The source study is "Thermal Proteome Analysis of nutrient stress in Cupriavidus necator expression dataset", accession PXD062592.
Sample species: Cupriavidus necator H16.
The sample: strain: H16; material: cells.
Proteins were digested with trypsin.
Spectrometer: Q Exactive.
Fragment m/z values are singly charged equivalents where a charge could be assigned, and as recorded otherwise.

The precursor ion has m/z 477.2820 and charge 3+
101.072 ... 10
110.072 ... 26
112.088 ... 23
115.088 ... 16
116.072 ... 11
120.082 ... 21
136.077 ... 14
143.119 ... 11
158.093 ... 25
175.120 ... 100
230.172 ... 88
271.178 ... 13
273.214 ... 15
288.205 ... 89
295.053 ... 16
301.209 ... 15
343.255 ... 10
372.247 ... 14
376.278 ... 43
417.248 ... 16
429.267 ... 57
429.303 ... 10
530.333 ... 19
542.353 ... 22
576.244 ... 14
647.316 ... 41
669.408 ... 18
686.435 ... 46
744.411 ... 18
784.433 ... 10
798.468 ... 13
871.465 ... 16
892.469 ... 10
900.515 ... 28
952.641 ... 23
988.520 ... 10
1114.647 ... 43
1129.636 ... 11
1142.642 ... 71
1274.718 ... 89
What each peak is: 175.12: y1, 288.21: y2, 417.25: y3, 530.33: y4, 686.44: y5, 1129.64: y10, 301.21: b1, 372.25: b2, 429.27: b3, 542.35: b4, 744.41: b6, 900.52: b7, 1142.64: b9, 158.09: y1-NH3, 271.18: y2-NH3, 669.41: y5-NH3, 784.43: y6-NH3, 871.47: y7-NH3, 273.21: a1, 1114.65: a9, 112.09: imm R-NH3, 230.17: tag ion
ID: [TMT6plex]-AAGLSDRIEIR
Conf.: 99%
Molecular formula: C58[13C]4H109N18[15N]O19
Mass error: -0.7 ppm
Intensity explained: 66%
Cleavages seen: 9 of 10
Organism: Cupriavidus necator
Order not fixed by the main ion series: S5-D6